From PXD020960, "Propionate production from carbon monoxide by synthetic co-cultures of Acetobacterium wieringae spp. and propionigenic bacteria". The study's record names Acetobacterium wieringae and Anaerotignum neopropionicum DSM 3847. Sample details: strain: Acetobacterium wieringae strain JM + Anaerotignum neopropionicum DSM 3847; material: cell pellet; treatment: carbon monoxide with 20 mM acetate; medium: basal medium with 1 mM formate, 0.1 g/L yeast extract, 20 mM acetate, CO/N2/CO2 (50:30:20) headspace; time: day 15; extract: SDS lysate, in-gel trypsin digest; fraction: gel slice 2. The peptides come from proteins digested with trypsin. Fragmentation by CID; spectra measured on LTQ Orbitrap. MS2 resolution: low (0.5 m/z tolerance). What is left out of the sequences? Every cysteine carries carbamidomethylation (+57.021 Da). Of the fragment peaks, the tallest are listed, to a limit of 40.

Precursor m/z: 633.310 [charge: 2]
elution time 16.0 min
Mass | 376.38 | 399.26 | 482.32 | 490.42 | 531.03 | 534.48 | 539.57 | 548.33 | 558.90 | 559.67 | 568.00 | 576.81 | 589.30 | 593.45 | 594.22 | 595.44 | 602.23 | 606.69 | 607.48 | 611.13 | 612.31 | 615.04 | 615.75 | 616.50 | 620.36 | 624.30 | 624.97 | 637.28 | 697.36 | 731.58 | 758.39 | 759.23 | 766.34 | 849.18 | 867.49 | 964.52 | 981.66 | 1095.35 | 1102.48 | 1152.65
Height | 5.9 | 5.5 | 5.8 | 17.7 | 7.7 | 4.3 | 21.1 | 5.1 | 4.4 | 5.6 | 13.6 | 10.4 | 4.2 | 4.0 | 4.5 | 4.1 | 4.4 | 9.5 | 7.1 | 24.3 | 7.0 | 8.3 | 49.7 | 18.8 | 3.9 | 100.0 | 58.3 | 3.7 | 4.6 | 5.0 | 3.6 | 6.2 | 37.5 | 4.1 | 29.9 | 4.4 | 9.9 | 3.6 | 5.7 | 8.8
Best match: IGNNTEFNTQK
ID confidence: 99%
PTMs: none | Calculated mass: 1264.6048 Da | Share of listed intensity explained: 54% | Cleavages seen: 8 of 10 | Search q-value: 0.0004 | Order taken from the database: T9-K11
Ions assigned: prec-H2O^2+ at 624.30 | y(6) at 766.34 | y(7) at 867.49 | y(9)-H2O^2+ at 539.57 | y(4) at 490.42 | y(10)-H2O^2+ at 568.00 | y(10)^2+ at 576.81 | y(8) at 981.66 | y(10) at 1152.65 | y(3) at 376.38 | b(5)-H2O at 482.32 | b(10)-NH3 at 1102.48 | b(4) at 399.26 | y(9)^2+ at 548.33 | y(8)-NH3 at 964.52 | y(5)-NH3 at 620.36 | y(5) at 637.28 | b(7)-H2O at 758.39